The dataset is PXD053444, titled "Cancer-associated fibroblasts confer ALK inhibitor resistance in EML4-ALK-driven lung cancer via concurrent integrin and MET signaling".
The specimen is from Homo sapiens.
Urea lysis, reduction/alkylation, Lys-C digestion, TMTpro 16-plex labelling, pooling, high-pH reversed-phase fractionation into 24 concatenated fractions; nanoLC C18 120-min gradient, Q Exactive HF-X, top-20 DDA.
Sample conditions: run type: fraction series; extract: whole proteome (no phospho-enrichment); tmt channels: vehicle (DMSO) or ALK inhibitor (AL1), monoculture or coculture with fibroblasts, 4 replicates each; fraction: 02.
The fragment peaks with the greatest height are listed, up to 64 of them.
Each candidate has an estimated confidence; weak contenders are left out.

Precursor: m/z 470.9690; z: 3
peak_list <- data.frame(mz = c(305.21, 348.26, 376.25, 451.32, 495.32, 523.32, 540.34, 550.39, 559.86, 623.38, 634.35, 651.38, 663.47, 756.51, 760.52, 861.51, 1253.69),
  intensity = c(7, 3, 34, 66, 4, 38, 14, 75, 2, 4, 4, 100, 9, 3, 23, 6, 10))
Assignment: [+304.2071]-AFQPLVK[+304.2071]
How sure: secure
Elemental formula: C55[13C]14H113N11[15N]4O15
Monoisotopic mass: 1409.8892 Da
Mass error: -2.8 ppm
Intensity explained: 93%
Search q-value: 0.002
Species: Homo sapiens
Order taken from the database: none
Ions assigned: b3 at 651.38, y2 at 550.39, y1 at 451.32, b2 at 523.32, b1 at 376.25, y4 at 760.52, y3 at 663.47, whole tag at 305.21, b5 at 861.51, a3 at 623.38, a2 at 495.32, b3-NH3 at 634.35, a1 at 348.26